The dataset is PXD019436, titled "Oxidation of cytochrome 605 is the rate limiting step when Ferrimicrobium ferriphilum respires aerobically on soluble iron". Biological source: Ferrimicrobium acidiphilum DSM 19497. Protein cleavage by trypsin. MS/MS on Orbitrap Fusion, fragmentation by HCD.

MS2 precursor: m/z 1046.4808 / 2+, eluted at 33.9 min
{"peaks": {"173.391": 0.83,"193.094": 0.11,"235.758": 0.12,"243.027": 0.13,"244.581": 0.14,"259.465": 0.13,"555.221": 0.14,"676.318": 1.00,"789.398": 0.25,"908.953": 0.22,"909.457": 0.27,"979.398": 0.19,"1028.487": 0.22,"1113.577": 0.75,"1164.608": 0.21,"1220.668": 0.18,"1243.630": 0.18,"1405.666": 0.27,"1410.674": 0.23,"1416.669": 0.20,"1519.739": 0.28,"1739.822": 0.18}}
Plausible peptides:
#1 C[+57.0215]DPSLNYEPNLIPDTESK (confidence 0.90)
Formula: C89H138N22O34S | Precursor mass error: +0.2 ppm | Share of listed intensity explained: 57% | Cleavages seen: 6 of 17 | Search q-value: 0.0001 | Protein: Valine--tRNA ligase (valS, A0A0D8FVX9) | Residues: 102-119 | Stretches of unproven order: C1-D2, P3-L5, Y7-E8, P9-L11, P13-K18
Peak identities: 555.221 b5-H2O+ | 676.318 y6+ | 789.398 y7+ | 908.953 y16++ | 909.457 y16++ isotope | 979.398 b8+ | 1113.577 y10+ | 1405.666 y12+ | 1416.669 b12+ | 1519.739 y13+